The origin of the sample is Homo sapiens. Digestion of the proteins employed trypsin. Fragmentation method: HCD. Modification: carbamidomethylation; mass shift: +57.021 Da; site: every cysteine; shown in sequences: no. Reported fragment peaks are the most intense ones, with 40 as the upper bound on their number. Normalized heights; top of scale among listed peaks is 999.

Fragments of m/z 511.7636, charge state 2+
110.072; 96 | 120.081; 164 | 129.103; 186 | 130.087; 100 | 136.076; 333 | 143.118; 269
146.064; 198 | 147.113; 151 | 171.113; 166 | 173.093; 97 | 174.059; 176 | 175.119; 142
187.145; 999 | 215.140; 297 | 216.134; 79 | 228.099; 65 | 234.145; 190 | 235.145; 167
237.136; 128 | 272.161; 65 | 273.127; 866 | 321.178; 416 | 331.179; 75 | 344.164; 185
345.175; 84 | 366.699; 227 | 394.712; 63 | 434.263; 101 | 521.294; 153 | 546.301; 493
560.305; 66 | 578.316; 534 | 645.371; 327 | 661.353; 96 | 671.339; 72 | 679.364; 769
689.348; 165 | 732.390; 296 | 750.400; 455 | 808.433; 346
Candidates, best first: {"(ac)-MVATGSLSSK": 0.99}
Error: +1.2 ppm
Share of listed intensity explained: 61%
Backbone bonds with an ion: 9 of 9
Organism: Homo sapiens
Observed mass: 1021.513 Da
Stretches of unproven order: none
Fragment annotation:
110.072; 96 [unassigned] | 120.081; 164 [unassigned] | 129.103; 186 [y1-H2O] | 130.087; 100 [y1-NH3] | 136.076; 333 [unassigned] | 143.118; 269 [int(VA-CO)]
146.064; 198 [a1] | 147.113; 151 [y1] | 171.113; 166 [int(VA)] | 173.093; 97 [int(AT)] | 174.059; 176 [b1] | 175.119; 142 [unassigned]
187.145; 999 [unassigned] | 215.140; 297 [unassigned] | 216.134; 79 [y2-H2O] | 228.099; 65 [unassigned] | 234.145; 190 [y2] | 235.145; 167 [unassigned]
237.136; 128 [unassigned] | 272.161; 65 [int(VAT)] | 273.127; 866 [b2] | 321.178; 416 [y3] | 331.179; 75 [y7-H2O 2+] | 344.164; 185 [b3]
345.175; 84 [int(GSLS)] | 366.699; 227 [y8-H2O 2+] | 394.712; 63 [unassigned] | 434.263; 101 [y4] | 521.294; 153 [y5] | 546.301; 493 [unassigned]
560.305; 66 [y6-H2O] | 578.316; 534 [y6] | 645.371; 327 [unassigned] | 661.353; 96 [y7-H2O] | 671.339; 72 [unassigned] | 679.364; 769 [y7]
689.348; 165 [unassigned] | 732.390; 296 [y8-H2O] | 750.400; 455 [y8] | 808.433; 346 [unassigned]